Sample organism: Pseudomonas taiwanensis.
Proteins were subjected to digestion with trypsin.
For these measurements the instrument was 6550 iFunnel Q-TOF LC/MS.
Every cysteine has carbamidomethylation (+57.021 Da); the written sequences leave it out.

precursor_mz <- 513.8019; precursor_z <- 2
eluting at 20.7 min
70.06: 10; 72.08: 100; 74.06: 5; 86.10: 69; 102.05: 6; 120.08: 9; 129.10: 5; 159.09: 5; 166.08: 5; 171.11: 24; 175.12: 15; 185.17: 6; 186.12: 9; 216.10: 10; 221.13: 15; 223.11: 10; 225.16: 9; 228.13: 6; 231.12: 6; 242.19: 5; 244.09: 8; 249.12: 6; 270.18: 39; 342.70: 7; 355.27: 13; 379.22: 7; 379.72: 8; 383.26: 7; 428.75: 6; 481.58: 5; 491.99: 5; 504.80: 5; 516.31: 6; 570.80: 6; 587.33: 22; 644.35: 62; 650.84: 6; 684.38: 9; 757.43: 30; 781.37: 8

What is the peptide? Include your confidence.
IGVIGGGQLGR
Confidence: near certain
Other possibilities: none in contention

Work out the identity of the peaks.
72.08 imm. V, 86.10 imm. L/I, 171.11 b2, 175.12 y1, 228.13 internal IGG, 242.19 a3, 270.18 b3, 355.27 a4, 379.22 y8(2+), 383.26 b4, 428.75 y9(2+), 504.80 precursor-H2O(2+), 587.33 y6, 644.35 y7, 757.43 y8

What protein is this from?
N5-carboxyaminoimidazole ribonucleotide synthase (purK, A0A7L9GJ74), residues 3 to 13.

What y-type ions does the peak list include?
y1, y6, y7, y8 and y9.

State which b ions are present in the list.
b2, b3 and b4.

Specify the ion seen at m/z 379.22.
The ion observed at m/z 379.22 is y8(2+). It represents the last 8 residues (IGGGQLGR), charge 2+.